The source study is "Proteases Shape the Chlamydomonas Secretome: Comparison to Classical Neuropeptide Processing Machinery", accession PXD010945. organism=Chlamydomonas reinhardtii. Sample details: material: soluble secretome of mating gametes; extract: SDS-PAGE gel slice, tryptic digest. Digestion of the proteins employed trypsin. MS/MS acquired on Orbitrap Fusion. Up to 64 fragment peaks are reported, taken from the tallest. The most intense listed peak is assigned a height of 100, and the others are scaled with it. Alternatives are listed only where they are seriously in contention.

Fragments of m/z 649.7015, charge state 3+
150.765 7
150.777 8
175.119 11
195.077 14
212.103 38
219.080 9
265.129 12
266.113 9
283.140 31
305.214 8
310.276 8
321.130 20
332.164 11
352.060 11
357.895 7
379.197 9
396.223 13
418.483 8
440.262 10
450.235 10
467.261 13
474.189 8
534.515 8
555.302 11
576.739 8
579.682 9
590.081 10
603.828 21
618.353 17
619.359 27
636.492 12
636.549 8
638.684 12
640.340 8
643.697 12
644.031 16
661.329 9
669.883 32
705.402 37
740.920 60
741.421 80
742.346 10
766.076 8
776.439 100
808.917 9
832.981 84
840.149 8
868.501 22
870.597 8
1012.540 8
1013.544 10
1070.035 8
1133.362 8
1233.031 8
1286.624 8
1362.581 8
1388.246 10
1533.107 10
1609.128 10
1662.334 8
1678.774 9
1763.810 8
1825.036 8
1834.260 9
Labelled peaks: 175.119 y1; 619.359 y14(2+); 669.883 y15(2+); 705.402 y16(2+); 740.920 y17(2+); 776.439 y18(2+); 832.981 y19(2+); 868.501 y20(2+); 212.103 b2; 283.140 b3; 396.223 b4; 467.261 b5; 195.077 b2-NH3; 265.129 b3-H2O; 266.113 b3-NH3; 379.197 b4-NH3; 450.235 b5-NH3; 643.697 parent-H2O(3+); 644.031 parent-NH3(3+); 741.421 y17(2+) isotope
Rank 1: NPALAAATGAAALRPGAGAGLR (prob. 0.90)
Error: +0.9 ppm | Species: Chlamydomonas reinhardtii | Residues whose order the peaks leave open: N1-P2, G9-L21